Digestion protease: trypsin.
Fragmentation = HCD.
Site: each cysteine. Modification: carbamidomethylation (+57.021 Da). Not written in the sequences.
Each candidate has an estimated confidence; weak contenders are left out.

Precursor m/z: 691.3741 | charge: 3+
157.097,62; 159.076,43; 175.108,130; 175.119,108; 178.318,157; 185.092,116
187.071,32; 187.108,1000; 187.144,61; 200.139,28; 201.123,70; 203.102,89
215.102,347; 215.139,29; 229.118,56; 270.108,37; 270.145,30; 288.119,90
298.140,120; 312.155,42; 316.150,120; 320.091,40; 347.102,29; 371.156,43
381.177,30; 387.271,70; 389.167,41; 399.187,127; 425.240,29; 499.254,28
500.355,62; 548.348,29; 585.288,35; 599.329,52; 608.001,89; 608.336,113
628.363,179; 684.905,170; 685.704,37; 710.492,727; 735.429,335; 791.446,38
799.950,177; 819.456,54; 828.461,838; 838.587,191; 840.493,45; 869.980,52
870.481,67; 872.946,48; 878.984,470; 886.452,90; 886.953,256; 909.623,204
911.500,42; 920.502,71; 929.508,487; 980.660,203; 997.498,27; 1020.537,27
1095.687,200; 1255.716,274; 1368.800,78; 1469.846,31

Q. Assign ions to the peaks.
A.
ion	m/z
y1 +R	175.119
y3 +LV	387.271
y4 +I	500.355
y6 +PI	710.492
y7 +K	838.587
y8 +A	909.623
y9 +A	980.660
y10 +D	1095.687
y10²⁺	548.348
y11 +C	1255.716
y11²⁺	628.363
y12 +L	1368.800
y12²⁺	684.905
y13 +T	1469.846
y13²⁺	735.429
y14²⁺ +E	799.950
y15²⁺ +G	828.461
y16²⁺ +T	878.984
y17²⁺ +T	929.508
b2 +DV	215.102
b3 +T	316.150
y15-H2O²⁺	819.456
y16-H2O²⁺	869.980
y17-H2O²⁺	920.502
b3-H2O	298.140
b4-H2O	399.187
a2	187.108
precursor-NH3³⁺	685.704
internal TG	159.076
internal TT-CO	175.108
internal TT-H2O	185.092
internal GE	187.071
internal TL-CO	187.144
internal AK	200.139
internal VT	201.123
internal TT	203.102
internal TL	215.139
internal TGE-H2O	270.108
internal TGE	288.119
internal CDA	347.102
internal TTGE	389.167
y16-H2O²⁺ M+1	870.481

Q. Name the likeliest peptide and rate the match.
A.
1. DVTTGETLCDAAKPIILVR: 99%

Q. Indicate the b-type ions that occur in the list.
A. b2 and b3.